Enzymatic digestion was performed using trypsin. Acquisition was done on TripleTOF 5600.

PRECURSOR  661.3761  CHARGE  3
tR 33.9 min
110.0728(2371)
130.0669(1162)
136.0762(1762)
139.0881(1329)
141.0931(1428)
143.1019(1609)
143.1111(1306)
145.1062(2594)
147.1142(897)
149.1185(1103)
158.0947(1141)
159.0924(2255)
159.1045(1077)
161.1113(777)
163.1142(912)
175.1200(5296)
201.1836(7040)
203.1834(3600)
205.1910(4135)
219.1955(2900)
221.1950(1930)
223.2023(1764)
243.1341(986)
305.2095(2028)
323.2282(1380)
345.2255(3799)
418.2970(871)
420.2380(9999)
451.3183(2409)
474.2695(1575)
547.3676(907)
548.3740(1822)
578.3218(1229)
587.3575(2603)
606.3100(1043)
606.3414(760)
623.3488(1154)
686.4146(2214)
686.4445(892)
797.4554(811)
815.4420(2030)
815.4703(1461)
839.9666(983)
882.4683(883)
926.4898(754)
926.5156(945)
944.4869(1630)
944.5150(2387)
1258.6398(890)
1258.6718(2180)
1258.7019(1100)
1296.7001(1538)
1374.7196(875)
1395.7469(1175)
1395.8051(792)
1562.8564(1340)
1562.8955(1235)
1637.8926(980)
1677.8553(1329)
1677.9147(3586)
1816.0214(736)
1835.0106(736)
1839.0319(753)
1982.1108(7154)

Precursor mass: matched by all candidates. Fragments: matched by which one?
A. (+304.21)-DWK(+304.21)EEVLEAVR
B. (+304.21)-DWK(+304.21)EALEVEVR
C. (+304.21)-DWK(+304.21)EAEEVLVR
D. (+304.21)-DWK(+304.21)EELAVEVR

Selected: A, (+304.21)-DWK(+304.21)EEVLEAVR. Count of matched b and y ions: 13 for A, 6 for B, 6 for C and 8 for D.

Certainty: 0.99
Marked peaks:
mz,ion
175.1200,y1
345.2255,y3
474.2695,y4
587.3575,y5
686.4146,y6
815.4703,y7
944.5150,y8
1562.8955,y10
420.2380,b1
606.3100,b2
1296.7001,b5
1395.7469,b6
1637.8926,b8
158.0947,y1-NH3
797.4554,y7-H2O
926.4898,y8-H2O
578.3218,a2
1982.1108,prec
159.0924,imm(W)